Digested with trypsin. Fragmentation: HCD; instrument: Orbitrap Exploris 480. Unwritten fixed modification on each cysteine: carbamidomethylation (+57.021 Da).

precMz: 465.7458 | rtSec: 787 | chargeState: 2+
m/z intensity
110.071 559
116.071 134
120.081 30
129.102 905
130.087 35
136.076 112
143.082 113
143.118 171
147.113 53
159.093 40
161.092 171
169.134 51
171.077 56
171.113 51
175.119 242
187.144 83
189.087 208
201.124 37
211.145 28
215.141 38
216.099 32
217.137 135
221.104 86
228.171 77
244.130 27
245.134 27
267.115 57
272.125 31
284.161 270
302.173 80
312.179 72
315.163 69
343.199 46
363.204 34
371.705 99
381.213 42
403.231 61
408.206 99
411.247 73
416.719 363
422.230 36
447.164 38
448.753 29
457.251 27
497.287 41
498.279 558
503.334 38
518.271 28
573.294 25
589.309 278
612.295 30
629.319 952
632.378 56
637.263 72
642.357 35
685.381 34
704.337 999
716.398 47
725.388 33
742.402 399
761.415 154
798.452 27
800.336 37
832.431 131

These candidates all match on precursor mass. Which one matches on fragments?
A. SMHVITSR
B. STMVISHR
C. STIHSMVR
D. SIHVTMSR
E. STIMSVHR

Answer: E
b and y ions with a match: 3 for A, 6 for B, 8 for C, 3 for D and 11 for E.

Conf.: secure
Explained peaks: 629.319 [y5], 110.071 [imm. H], 498.279 [y4], 742.402 [y6], 284.161 [b3-H2O], 175.119 [y1], 189.087 [b2], 161.092 [a2], 217.137 [internal-IM-CO], 371.705 [y6 2+], 187.144 [internal-TI-CO], 302.173 [b3], 411.247 [y3], 312.179 [y2], 315.163 [y5 2+], 171.077 [b2-H2O], 215.141 [internal-TI], 422.230 [y7 2+], 612.295 [y5-NH3], 245.134 [internal-IM]